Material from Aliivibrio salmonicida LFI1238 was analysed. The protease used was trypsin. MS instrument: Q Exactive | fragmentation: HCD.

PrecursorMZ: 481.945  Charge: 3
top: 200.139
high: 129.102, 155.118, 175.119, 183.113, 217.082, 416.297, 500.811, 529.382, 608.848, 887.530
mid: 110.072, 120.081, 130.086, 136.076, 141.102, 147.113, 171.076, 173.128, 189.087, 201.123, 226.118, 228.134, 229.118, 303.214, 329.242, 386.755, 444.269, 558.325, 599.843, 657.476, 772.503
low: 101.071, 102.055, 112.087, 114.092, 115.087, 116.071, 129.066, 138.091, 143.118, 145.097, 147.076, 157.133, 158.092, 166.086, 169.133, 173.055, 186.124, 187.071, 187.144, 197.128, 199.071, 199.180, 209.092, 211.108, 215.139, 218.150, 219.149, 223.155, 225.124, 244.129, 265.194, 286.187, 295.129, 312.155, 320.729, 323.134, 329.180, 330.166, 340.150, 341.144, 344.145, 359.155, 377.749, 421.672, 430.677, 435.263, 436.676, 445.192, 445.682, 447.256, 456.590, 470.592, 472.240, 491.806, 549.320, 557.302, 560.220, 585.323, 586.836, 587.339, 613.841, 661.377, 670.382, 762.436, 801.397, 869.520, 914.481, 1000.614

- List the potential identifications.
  {"NITDIDDKIIKR": 0.99}

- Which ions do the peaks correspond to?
  112.087  Imm-R-NH3
158.092  y1-NH3
175.119  y1
187.144  int. IT-CO
189.087  int. TD-CO
197.128  int. IT-H2O
199.071  int. TD-H2O
200.139  a2
201.123  int. DI-CO
211.108  b2-NH3
215.139  int. IT
217.082  int. TD
228.134  b2
229.118  int. DI
244.129  int. DK
265.194  y4 2+
286.187  y2-NH3
303.214  y2
312.155  b3-NH3
320.729  y5-NH3 2+
329.180  b3
329.242  y5 2+
330.166  int. ITD
344.145  int. DID
359.155  int. DDK
377.749  y6-H2O 2+
386.755  y6 2+
416.297  y3
435.263  y7-H2O 2+
444.269  y7 2+
445.192  int. TDID
472.240  int. IDDK
491.806  y8-H2O 2+
500.811  y8 2+
529.382  y4
549.320  y9-H2O 2+
558.325  y9 2+
599.843  y10-H2O 2+
608.848  y10 2+
657.476  y5
772.503  y6
869.520  y7-H2O
887.530  y7
1000.614  y8

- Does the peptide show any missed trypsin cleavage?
  Yes, 2: after K8 and K11.